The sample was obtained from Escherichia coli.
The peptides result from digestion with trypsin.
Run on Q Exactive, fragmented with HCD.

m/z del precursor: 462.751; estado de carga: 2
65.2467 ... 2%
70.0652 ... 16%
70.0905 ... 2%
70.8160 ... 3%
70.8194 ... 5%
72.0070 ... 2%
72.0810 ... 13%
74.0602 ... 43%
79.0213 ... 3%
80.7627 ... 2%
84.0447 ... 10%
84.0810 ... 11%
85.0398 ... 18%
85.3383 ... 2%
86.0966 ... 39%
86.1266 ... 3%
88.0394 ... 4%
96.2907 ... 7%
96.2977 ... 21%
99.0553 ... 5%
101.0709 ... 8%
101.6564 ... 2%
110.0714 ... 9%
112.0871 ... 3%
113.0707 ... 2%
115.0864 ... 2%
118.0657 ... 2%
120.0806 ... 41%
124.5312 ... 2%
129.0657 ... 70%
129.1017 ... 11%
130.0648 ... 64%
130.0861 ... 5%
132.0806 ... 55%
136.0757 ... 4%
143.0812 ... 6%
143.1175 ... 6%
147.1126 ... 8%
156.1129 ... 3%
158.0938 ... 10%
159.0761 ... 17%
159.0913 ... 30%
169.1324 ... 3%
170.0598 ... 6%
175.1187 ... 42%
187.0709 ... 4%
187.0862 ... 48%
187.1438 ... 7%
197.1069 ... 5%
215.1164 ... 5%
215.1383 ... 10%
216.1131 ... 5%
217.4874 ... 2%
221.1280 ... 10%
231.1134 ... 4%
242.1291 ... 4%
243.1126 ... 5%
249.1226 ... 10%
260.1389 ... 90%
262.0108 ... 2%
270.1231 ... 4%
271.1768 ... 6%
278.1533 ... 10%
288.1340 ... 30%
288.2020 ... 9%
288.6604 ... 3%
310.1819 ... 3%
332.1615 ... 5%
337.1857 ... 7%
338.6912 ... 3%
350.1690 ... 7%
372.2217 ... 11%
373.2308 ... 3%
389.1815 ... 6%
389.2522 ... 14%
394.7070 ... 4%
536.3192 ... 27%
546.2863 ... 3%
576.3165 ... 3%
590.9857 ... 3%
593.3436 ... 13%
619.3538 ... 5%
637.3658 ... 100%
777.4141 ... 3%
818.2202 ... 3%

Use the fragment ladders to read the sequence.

Neutral precursor mass: 923.487 Da, from m/z 462.751 at charge 2+.

y series, reading in from the C-terminus, initial value water plus a proton (19.018):
y1 175.1187: +156.1009 = R
y2 288.2020: +113.0833 = L/I
y3 389.2522: +101.0502 = T
y4 536.3192: +147.0670 = F
y5 637.3658: +101.0466 = T
How far from the last y ion to MH+? 287.13 = possibly M + R, or T + W (order not shown)

Series: b; read from: N-terminus; start: a proton (1.007):
b2 288.1340: +287.1267 = possibly M + R, or T + W (order not shown)
b3 389.1815: +101.0475 = T

What the steps support is <gap 287.1267>TFTLR; they leave the rest open. L = Leu or Ile.

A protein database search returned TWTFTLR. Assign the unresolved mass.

287.1267 = TW (calculated 287.127)
Calculated mass 923.487 Da; observed 923.487 Da.

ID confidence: 99%
What each peak is: a1 = 74.0602; L/I immonium = 86.0966; R-NH3 immonium = 112.0871; F immonium = 120.0806; y1-NH3 = 158.0938; W immonium = 159.0913; y1 = 175.1187; TL-CO internal = 187.1438; TL internal = 215.1383; TF-CO internal = 221.1280; TF-H2O internal = 231.1134; TF internal = 249.1226; a2 = 260.1389; b2-H2O = 270.1231; y2-NH3 = 271.1768; b2 = 288.1340; y2 = 288.2020; y5-H2O²⁺ = 310.1819; TFT-H2O internal = 332.1615; TFT internal = 350.1690; y3-NH3 = 372.2217; b3 = 389.1815; y3 = 389.2522; y4 = 536.3192; y5-H2O = 619.3538; y5 = 637.3658